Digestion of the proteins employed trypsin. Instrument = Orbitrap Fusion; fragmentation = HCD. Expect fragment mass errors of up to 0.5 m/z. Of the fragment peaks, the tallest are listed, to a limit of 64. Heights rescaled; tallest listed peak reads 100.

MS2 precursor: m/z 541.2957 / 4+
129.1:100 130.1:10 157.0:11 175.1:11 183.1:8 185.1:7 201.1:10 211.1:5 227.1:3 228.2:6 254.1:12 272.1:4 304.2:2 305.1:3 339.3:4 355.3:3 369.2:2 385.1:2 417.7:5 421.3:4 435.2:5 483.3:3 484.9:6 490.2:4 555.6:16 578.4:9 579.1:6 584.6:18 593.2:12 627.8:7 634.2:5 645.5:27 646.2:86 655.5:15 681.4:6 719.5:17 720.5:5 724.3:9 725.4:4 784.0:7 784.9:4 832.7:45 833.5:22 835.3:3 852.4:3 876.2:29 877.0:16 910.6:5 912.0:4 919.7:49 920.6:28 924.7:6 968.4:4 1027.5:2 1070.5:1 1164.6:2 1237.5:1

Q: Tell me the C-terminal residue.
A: Arginine, symbol R.

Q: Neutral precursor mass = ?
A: 2161.154 Da, where the mass equals 4 times (m/z − 1.00728).

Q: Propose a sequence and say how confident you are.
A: VKPSSPEKEVERDVFLFR
Match confidence: 99%
Other contenders: none

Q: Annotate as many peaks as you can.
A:
- y_15^2, 919.7
- y_13^2, 832.7
- y_14^2, 876.2
- y_14^3, 584.6
- y_11^2, 719.5
- y_13^3, 555.6
- y_10^2, 655.5
- y_1, 175.1
- y_1-H2O, 157.0
- b_6-H2O or y_14-H2O^3, 578.4
- y_12^2, 784.0
- b_2, 228.2
- y_5, 681.4
- b_2-NH3, 211.1
- y_3, 435.2
- y_15-H2O^2, 910.6
- y_16^2, 968.4
- b_16-H2O^2, 912.0
- y_2-NH3, 305.1
- y_2-H2O, 304.2

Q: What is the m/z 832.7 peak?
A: m/z 832.7 is identified as y_13^2, representing the last 13 residues (PEKEVERDVFLFR), charge 2+.

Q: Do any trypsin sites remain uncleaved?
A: Missed sites: 2, after K8 and R12.

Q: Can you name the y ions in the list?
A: y1, y3, y5, y10, y11, y12, y13, y14, y15 and y16.